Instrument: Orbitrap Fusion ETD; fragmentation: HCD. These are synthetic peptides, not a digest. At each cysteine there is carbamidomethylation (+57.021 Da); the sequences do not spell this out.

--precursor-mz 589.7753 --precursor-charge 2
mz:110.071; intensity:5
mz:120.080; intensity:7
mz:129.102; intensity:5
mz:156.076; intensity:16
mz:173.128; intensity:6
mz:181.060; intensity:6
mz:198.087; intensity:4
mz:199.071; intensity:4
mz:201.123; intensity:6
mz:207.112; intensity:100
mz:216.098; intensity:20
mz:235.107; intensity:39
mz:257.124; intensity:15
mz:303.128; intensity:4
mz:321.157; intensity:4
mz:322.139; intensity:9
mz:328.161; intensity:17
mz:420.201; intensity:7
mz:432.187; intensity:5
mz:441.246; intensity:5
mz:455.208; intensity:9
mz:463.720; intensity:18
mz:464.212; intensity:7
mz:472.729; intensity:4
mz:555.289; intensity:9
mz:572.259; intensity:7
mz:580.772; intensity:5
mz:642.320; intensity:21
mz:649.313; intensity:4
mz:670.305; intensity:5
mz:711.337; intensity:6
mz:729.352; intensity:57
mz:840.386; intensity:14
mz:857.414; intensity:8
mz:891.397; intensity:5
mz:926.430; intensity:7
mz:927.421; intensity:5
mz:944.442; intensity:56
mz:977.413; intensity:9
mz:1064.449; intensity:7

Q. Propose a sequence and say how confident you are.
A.
1. SFSQSSNLATH [0.99]

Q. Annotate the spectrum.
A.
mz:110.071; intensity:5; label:immonium H
mz:120.080; intensity:7; label:immonium F
mz:129.102; intensity:5; label:n/a
mz:156.076; intensity:16; label:y1
mz:173.128; intensity:6; label:n/a
mz:181.060; intensity:6; label:n/a
mz:198.087; intensity:4; label:internal-SQ-H2O
mz:199.071; intensity:4; label:n/a
mz:201.123; intensity:6; label:n/a
mz:207.112; intensity:100; label:a2
mz:216.098; intensity:20; label:internal-SQ
mz:235.107; intensity:39; label:b2
mz:257.124; intensity:15; label:y2
mz:303.128; intensity:4; label:internal-SQS
mz:321.157; intensity:4; label:n/a
mz:322.139; intensity:9; label:b3
mz:328.161; intensity:17; label:y3
mz:420.201; intensity:7; label:y8-H2O^2
mz:432.187; intensity:5; label:b4-H2O
mz:441.246; intensity:5; label:y4
mz:455.208; intensity:9; label:n/a
mz:463.720; intensity:18; label:y9-H2O^2
mz:464.212; intensity:7; label:y9-NH3^2
mz:472.729; intensity:4; label:y9^2
mz:555.289; intensity:9; label:y5
mz:572.259; intensity:7; label:n/a
mz:580.772; intensity:5; label:parent-H2O^2
mz:642.320; intensity:21; label:y6
mz:649.313; intensity:4; label:n/a
mz:670.305; intensity:5; label:n/a
mz:711.337; intensity:6; label:y7-H2O
mz:729.352; intensity:57; label:y7
mz:840.386; intensity:14; label:y8-NH3
mz:857.414; intensity:8; label:y8
mz:891.397; intensity:5; label:n/a
mz:926.430; intensity:7; label:y9-H2O
mz:927.421; intensity:5; label:y9-NH3
mz:944.442; intensity:56; label:y9
mz:977.413; intensity:9; label:n/a
mz:1064.449; intensity:7; label:n/a